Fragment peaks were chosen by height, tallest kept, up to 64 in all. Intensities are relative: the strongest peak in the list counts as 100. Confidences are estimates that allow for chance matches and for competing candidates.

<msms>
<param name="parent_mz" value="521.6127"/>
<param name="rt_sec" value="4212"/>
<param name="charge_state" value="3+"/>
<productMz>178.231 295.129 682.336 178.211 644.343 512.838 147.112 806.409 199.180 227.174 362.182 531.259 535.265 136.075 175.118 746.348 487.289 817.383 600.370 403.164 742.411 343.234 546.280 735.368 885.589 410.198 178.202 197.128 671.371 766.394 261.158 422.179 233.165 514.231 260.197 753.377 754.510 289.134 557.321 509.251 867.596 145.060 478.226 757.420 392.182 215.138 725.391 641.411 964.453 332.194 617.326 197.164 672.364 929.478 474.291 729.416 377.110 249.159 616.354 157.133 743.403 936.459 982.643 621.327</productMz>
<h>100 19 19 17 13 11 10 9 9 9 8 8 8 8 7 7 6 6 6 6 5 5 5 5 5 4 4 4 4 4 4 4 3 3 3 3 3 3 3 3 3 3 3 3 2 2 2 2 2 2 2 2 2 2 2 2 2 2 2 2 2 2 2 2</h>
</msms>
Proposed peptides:
1. KC[Carbamidomethyl]ELLLANM[Oxidation]DVLK - probable
Elemental formula: C67H119N17O21S2
Theoretical neutral mass: 1561.8208 Da
Mass error: -2.9 ppm
Intensity explained: 17%
Cleavages seen: 9 of 12
Order not shown by the fragments: K1-C2, E3-L4, D10-V11
Interpreted peaks:
m/z 147.112: y1
m/z 260.197: y2
m/z 289.134: b2
m/z 474.291: y4
m/z 514.231: b4-NH3
m/z 531.259: b4
m/z 621.327: y5
m/z 644.343: b5
m/z 671.371: y6-CH4SO
m/z 735.368: y6
m/z 742.411: y7-CH4SO
m/z 757.420: b6
m/z 806.409: y7

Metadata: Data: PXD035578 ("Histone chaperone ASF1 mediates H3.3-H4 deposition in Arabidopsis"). The sample was prepared from Arabidopsis thaliana. Sample details: strain: Col-0; method: IP-MS, 140 min gradient, Orbitrap. Digestion: trypsin. Dissociation method: HCD.